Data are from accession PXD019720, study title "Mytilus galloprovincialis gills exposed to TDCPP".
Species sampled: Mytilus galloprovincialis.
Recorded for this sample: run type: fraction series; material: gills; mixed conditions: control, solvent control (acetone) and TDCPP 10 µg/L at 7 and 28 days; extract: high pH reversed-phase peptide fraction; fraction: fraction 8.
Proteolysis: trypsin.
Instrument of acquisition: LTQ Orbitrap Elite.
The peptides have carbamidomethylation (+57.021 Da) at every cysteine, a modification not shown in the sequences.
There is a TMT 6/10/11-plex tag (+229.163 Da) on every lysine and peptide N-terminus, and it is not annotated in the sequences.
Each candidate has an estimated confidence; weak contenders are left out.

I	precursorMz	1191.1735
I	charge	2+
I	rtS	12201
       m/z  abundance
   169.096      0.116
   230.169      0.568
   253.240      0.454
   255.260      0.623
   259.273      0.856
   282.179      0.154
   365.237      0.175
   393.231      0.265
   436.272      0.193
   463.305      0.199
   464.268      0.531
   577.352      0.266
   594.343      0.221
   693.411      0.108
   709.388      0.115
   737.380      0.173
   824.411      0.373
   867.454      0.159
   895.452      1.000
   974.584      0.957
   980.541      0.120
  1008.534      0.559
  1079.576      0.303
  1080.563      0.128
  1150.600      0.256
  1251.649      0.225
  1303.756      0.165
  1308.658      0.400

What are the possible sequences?
YAICSAIAATGVPALVMSK
P(correct): 0.99

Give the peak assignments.
895.452 is b6; 974.584 is y7; 230.169 is intact tag; 1008.534 is b7; 464.268 is b2; 824.411 is b5; 1079.576 is b8; 577.352 is b3; 393.231 is b1; 1150.600 is b9; 1251.649 is b10; 594.343 is y3; 463.305 is y2; 436.272 is a2; 365.237 is a1; 737.380 is b4; 867.454 is a6; 282.179 is internal-PAL; 980.541 is a7; 169.096 is internal-PA; 709.388 is a4; 693.411 is y4

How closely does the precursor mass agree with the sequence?
Theoretical m/z 1191.1705; mass error +2.5 ppm.